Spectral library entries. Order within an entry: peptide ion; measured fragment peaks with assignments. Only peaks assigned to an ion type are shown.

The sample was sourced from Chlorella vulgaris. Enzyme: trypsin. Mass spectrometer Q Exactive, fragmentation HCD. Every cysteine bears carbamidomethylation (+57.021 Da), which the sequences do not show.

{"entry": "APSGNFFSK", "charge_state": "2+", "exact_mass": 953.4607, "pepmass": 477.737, "mz": [120.081, 129.102, 130.086, 141.102, 145.061, 147.113, 157.097, 167.081, 169.097, 185.092, 216.134, 234.145, 259.104, 319.139, 356.156, 381.213, 406.173, 433.214, 442.219, 503.226, 528.283, 642.324, 699.346, 768.368, 786.378, 883.431], "I": [0.31, 0.27, 0.15, 0.57, 0.04, 0.21, 0.21, 0.04, 0.24, 0.14, 0.09, 0.35, 0.16, 0.09, 0.07, 0.25, 0.13, 0.04, 0.74, 0.06, 0.11, 0.05, 0.27, 0.09, 1.00, 0.15], "annotation": ["F immonium", "y1-H2O", "y1-NH3", "a2", "int. SG", "y1", "int. PS-CO", "int. PS-H2O", "b2", "int. PS", "y2-H2O", "y2", "int. SGN", "int. GNF", "int. PSGN", "y3", "int. SGNF", "y8-H2O++", "y8++", "int. PSGNF", "y4", "y5", "y6", "y7-H2O", "y7", "y8"]}
Chance of being right: 0.99